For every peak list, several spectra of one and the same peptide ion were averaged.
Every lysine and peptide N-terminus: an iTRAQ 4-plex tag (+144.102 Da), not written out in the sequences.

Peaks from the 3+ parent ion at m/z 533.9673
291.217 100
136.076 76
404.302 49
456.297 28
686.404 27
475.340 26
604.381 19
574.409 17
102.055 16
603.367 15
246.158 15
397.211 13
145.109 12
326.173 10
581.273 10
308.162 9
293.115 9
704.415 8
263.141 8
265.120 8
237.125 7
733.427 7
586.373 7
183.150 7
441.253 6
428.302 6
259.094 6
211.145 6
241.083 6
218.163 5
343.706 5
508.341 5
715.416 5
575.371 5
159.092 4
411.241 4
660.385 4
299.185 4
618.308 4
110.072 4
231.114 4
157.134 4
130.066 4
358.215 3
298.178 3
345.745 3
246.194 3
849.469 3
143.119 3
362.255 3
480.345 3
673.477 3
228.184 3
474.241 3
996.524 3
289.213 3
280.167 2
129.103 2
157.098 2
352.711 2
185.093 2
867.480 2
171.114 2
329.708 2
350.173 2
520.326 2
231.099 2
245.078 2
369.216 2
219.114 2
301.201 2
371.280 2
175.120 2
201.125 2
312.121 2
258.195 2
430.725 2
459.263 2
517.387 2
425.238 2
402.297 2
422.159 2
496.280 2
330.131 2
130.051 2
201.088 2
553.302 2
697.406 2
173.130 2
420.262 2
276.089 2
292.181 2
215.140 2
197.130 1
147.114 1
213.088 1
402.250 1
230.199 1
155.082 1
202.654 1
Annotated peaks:
  291.217 y1 +K
  404.302 y2 +I
  202.654 y2^2
  475.340 y3 +A
  604.381 y4 +E
  733.427 y5 +E
  246.158 b1 +T
  456.297 b3 +PI
  603.367 b4 +F
  704.415 b5 +T
  867.480 b6 +Y
  996.524 b7 +E
  586.373 y4-H2O
  715.416 y5-H2O
  358.215 y5-H2O^2
  686.404 b5-H2O
  849.469 b6-H2O
  218.163 a1
  428.302 a3
  575.371 a4
  183.150 int. PI-CO
  201.088 int. EA
  211.145 int. PI
  231.099 int. EE-CO
  237.125 int. TY-CO
  241.083 int. EE-H2O
  259.094 int. EE
  265.120 int. TY
  293.115 int. YE
  312.121 int. EEA-H2O
  330.131 int. EEA
  422.159 int. YEE
  459.263 int. PIFT
  102.055 Imm-E
  136.076 Imm-Y
  145.109 tag ion
Peptide call: TPIFTYEEAIK
Estimated probability: 99%
Modifications: only the fixed ones; Elemental formula: C70[13C]6H118N14[15N]2O21; Order taken from the database: P2-I3

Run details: Species sampled: Plasmodium falciparum. The spectra were recorded with HCD fragmentation.